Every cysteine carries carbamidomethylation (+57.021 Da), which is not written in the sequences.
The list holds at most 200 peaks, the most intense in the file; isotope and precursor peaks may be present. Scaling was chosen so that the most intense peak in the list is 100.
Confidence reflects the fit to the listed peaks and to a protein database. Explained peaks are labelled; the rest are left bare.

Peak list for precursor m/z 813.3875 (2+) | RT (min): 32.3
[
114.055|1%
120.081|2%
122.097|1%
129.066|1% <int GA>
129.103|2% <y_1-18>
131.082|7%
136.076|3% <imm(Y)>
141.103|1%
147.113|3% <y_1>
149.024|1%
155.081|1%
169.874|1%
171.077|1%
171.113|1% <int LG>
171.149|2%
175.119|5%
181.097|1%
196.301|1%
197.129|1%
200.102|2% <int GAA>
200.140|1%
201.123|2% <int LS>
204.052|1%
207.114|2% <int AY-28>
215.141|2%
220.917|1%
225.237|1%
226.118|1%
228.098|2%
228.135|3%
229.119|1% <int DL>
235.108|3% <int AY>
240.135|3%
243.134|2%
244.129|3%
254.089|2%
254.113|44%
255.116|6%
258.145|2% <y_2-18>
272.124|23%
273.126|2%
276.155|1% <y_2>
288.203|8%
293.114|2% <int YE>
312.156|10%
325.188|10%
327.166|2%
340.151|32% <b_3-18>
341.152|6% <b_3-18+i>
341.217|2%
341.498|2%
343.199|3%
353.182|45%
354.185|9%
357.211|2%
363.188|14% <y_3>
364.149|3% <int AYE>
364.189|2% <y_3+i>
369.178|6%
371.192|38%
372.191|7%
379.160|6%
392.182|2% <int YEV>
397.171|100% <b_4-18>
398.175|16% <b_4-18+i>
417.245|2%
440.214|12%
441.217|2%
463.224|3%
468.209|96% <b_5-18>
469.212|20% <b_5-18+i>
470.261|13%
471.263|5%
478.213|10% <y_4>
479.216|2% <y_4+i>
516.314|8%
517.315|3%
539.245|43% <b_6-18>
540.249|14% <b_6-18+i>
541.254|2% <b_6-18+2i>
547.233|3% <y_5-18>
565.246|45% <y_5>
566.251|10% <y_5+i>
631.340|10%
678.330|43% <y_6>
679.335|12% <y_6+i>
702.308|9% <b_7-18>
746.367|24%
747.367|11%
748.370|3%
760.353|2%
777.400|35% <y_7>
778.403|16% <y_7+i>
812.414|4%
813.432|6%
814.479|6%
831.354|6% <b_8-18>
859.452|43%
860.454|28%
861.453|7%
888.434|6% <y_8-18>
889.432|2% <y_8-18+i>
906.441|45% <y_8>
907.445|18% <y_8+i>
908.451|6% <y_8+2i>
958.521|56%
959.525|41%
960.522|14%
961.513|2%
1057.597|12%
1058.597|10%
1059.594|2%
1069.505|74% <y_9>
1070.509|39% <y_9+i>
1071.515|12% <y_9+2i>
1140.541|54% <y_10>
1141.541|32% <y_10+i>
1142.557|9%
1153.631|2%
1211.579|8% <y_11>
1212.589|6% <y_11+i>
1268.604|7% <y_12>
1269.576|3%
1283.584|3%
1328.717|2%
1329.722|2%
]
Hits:
1. Q[Deamidated]DLGAAYEVLSDSEK (50%)
2. QDLGAAYEVLSDSEK as its M+1 isotope (35%)
Protein: DnaJ homolog subfamily B member 11 (DNAJB11, Q9UBS4)
Organism: Homo sapiens

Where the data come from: The analysed material came from Homo sapiens. The sample: run type: fraction series; strain: Hep3B; material: cells; health: hepatocellular carcinoma; method: Q Exactive, data-dependent LC-MS/MS; fraction: fraction 23. For these spectra the fragmentation method was HCD.